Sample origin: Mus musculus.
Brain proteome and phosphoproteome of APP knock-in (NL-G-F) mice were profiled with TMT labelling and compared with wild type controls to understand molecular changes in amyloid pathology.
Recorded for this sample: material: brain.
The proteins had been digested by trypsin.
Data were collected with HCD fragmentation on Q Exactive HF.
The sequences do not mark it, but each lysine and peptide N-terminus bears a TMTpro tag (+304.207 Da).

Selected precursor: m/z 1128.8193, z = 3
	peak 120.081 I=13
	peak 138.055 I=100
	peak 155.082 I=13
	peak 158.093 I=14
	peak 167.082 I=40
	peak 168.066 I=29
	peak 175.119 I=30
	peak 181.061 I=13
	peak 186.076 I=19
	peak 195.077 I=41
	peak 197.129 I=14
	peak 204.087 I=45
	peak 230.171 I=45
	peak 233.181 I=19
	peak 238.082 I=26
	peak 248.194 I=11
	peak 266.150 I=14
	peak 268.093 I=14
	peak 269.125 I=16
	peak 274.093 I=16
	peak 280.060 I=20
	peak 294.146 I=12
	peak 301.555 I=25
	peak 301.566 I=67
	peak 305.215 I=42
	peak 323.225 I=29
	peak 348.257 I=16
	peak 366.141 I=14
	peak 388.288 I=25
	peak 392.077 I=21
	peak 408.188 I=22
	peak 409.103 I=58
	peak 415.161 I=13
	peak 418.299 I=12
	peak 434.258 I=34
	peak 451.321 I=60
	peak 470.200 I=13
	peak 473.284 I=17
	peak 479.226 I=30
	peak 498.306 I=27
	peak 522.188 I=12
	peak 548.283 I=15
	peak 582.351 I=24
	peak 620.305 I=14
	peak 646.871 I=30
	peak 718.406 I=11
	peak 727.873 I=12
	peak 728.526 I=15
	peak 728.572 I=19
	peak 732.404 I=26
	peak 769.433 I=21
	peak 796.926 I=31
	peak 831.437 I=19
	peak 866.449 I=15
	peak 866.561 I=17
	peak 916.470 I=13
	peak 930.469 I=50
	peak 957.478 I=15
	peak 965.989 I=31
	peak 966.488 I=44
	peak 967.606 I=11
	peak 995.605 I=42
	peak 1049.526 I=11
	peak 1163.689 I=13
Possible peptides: {"EKEPAEGNES[Phospho]SEAPS[Phospho]PVNAM[Oxidation]NS[Phospho]FV": 0.30, "EKEPAEGNES[Phospho]S[Phospho]EAPS[Phospho]PVNAM[Oxidation]NSFV": 0.20, "EKEPAEGNES[Phospho]S[Phospho]EAPSPVNAM[Oxidation]NS[Phospho]FV": 0.05, "anything else": 0.45}
Too few site-determining ions to place the modification firmly.
Precursor neutral mass: 3383.436 Da
Peaks accounted for under the best match:
	peak 120.081 I=13 = Imm-F
	peak 138.055 I=100 = none
	peak 155.082 I=13 = none
	peak 158.093 I=14 = none
	peak 167.082 I=40 = none
	peak 168.066 I=29 = none
	peak 175.119 I=30 = none
	peak 181.061 I=13 = none
	peak 186.076 I=19 = none
	peak 195.077 I=41 = none
	peak 197.129 I=14 = none
	peak 204.087 I=45 = none
	peak 230.171 I=45 = none
	peak 233.181 I=19 = none
	peak 238.082 I=26 = none
	peak 248.194 I=11 = none
	peak 266.150 I=14 = none
	peak 268.093 I=14 = none
	peak 269.125 I=16 = none
	peak 274.093 I=16 = none
	peak 280.060 I=20 = none
	peak 294.146 I=12 = none
	peak 301.555 I=25 = none
	peak 301.566 I=67 = none
	peak 305.215 I=42 = tag ion
	peak 323.225 I=29 = none
	peak 348.257 I=16 = none
	peak 366.141 I=14 = none
	peak 388.288 I=25 = none
	peak 392.077 I=21 = none
	peak 408.188 I=22 = none
	peak 409.103 I=58 = none
	peak 415.161 I=13 = none
	peak 418.299 I=12 = none
	peak 434.258 I=34 = b1
	peak 451.321 I=60 = none
	peak 470.200 I=13 = none
	peak 473.284 I=17 = none
	peak 479.226 I=30 = none
	peak 498.306 I=27 = b3^2+
	peak 522.188 I=12 = none
	peak 548.283 I=15 = none
	peak 582.351 I=24 = b5^2+
	peak 620.305 I=14 = none
	peak 646.871 I=30 = b6^2+
	peak 718.406 I=11 = none
	peak 727.873 I=12 = none
	peak 728.526 I=15 = none
	peak 728.572 I=19 = none
	peak 732.404 I=26 = b8^2+
	peak 769.433 I=21 = none
	peak 796.926 I=31 = b9^2+
	peak 831.437 I=19 = b10-H3PO4^2+
	peak 866.449 I=15 = none
	peak 866.561 I=17 = b2
	peak 916.470 I=13 = none
	peak 930.469 I=50 = none
	peak 957.478 I=15 = none
	peak 965.989 I=31 = none
	peak 966.488 I=44 = none
	peak 967.606 I=11 = a3
	peak 995.605 I=42 = b3
	peak 1049.526 I=11 = none
	peak 1163.689 I=13 = b5